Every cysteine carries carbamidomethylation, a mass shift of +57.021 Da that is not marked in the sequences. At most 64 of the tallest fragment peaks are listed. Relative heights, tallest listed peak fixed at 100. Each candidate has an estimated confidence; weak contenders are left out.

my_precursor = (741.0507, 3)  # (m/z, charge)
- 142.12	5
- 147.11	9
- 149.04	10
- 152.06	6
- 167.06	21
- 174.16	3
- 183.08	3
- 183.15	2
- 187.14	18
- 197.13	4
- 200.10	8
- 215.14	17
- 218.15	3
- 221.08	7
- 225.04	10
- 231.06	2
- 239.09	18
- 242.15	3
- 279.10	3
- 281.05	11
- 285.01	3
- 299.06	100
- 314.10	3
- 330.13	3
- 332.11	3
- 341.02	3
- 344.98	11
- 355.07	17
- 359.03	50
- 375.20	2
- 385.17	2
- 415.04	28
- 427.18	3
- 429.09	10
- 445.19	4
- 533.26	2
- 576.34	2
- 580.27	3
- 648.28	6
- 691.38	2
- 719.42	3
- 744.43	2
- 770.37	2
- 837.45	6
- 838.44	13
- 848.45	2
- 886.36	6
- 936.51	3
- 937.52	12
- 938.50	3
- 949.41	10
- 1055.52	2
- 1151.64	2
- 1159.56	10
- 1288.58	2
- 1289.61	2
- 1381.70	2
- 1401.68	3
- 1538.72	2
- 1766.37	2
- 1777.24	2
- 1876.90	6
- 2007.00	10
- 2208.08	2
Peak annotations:
147.11 y1+
218.15 y2+
533.26 y5+
648.28 y6+
949.41 y9+
1159.56 y11+
580.27 y11++
1288.58 y12+
1401.68 y13+
1538.72 y14+
2007.00 y18+
215.14 b2+
1876.90 y17-NH3+
197.13 b2-H2O+
187.14 a2+
ID: LTLQQVHIEPLSDVDEDAAK (prob. 99%)
Modifications: none; Elemental formula: C96H157N25O35; Monoisotopic mass: 2220.1274 Da; Precursor mass error: +1.3 ppm; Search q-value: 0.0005; Source protein: Poly [ADP-ribose] polymerase tankyrase (tank-1, Q9TXQ1); Location: 1739-1758; Observed mass: 2220.130 Da

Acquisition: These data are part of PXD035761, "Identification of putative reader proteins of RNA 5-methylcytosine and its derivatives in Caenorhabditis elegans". The sample is from Caenorhabditis elegans. The sample: material: whole worm lysate, RNA bait pulldown; time: gravid adult; medium: NGM plates with E. coli HB101. enzyme=trypsin. MS instrument: Q Exactive. Note that fragments of known charge are reported as if singly charged.